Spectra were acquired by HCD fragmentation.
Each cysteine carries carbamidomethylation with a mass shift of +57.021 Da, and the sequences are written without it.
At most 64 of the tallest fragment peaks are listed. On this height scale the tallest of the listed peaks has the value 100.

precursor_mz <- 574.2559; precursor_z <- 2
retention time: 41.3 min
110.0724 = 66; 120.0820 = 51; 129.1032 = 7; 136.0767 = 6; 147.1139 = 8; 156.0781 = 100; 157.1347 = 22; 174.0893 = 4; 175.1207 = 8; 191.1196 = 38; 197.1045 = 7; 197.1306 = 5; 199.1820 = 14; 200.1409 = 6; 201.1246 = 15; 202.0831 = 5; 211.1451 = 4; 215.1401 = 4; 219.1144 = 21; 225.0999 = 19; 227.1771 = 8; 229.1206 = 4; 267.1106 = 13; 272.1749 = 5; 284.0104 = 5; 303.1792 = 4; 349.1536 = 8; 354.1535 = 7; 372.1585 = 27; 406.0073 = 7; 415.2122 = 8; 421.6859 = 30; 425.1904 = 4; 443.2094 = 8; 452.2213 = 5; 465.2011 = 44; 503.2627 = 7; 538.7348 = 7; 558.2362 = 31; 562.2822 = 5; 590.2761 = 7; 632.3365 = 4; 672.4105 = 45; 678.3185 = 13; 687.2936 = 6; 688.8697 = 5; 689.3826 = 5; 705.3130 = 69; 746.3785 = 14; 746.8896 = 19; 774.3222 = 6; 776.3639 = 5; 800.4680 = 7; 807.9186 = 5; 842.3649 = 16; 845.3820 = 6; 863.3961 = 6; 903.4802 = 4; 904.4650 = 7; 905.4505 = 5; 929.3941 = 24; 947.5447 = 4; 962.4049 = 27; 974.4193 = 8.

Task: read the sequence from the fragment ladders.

The precursor ion (m/z 574.2559, charge 2+) has a neutral mass of 1146.497 Da.

y fragments, read from the C-terminus, starting with one water and one proton (19.018):
y1 156.0781: +137.0603 = H
y3 372.1585: +216.0804 = a gap that may be D + T, or E + S (this step gives no order)
y4 558.2362: +186.0777 = W
y5 705.3130: +147.0768 = F
y6 842.3649: +137.0519 = H
y7 929.3941: +87.0292 = S
Whole peptide (MH+) minus the last y ion: 218.11 = a gap that may be A + F (this step gives no order)

b series, read from the N-terminus, starting from a proton (1.007):
b2 219.1144: +218.1071 = a gap that may be A + F (this step gives no order)
b4 443.2094: +224.0950 = a gap that may be H + S (this step gives no order)
b5 590.2761: +147.0667 = F
b6 776.3639: +186.0878 = W
b7 863.3961: +87.0322 = S
Gap between the last b ion and the whole peptide (MH+, less water): 266.10 = a gap that may be E + H (this step gives no order)

The complement of y 156.0781 lies 129.04 from b 863.3961: E

Combined: [218.1071 Da]SHFWSEH. These steps give only the mass of each gap.

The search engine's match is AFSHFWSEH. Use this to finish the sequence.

AF weighs 218.106, for the gap of 218.1071.
Peptide mass: 1146.488 Da (calculated).

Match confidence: very high, 99%
Fragment ions:
156.0781: y1
705.3130: y5
110.0724: H immonium
120.0820: F immonium
465.2011: y7^2
191.1196: a2
558.2362: y4
421.6859: y6^2
372.1585: y3
929.3941: y7
219.1144: b2
225.0999: SH internal
842.3649: y6
267.1106: y2-H2O
415.2122: a4
443.2094: b4
974.4193: b8-H2O
590.2761: b5
197.1045: SH-CO internal
538.7348: y8^2
687.2936: y5-H2O
863.3961: b7
845.3820: b7-H2O
562.2822: a5
776.3639: b6
425.1904: b4-H2O